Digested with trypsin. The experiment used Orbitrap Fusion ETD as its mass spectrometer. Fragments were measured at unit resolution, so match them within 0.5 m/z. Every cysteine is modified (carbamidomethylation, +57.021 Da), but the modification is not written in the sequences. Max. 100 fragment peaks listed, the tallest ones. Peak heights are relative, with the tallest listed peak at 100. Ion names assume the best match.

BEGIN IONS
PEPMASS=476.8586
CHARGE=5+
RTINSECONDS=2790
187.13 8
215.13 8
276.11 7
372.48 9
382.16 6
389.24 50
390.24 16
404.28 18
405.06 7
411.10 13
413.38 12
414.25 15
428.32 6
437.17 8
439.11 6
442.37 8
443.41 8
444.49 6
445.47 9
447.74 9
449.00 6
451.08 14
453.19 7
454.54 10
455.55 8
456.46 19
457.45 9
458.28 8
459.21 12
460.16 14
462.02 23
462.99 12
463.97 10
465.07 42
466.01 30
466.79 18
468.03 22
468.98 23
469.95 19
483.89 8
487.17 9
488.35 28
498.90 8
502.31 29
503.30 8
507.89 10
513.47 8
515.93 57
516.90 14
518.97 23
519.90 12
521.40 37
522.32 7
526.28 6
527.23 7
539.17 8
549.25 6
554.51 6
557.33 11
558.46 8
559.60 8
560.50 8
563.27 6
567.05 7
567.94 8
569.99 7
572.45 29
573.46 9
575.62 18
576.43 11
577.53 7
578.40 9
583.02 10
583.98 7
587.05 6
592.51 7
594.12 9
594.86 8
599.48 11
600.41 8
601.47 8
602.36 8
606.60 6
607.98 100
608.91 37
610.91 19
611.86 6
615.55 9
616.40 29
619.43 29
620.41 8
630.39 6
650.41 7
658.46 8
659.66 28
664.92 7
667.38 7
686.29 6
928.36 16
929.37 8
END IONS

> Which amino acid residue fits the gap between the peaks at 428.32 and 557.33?
A difference of 129.01 is observed; it matches glutamate (E), residue mass 129.04.

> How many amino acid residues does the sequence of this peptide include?
Number of residues: 21.

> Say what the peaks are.
428.32 y4, 557.33 y5 +E, 619.43 y11^2, 414.25 b4, 515.93 b9^2, 572.45 b10^2 +L

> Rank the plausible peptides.
1) VKADFKELVLSNNDLHEPGVR: high, 99%

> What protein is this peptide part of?
Ribonuclease inhibitor (Rnh1, Q91VI7), residues 163 to 183.

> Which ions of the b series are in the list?
b4, b9 and b10.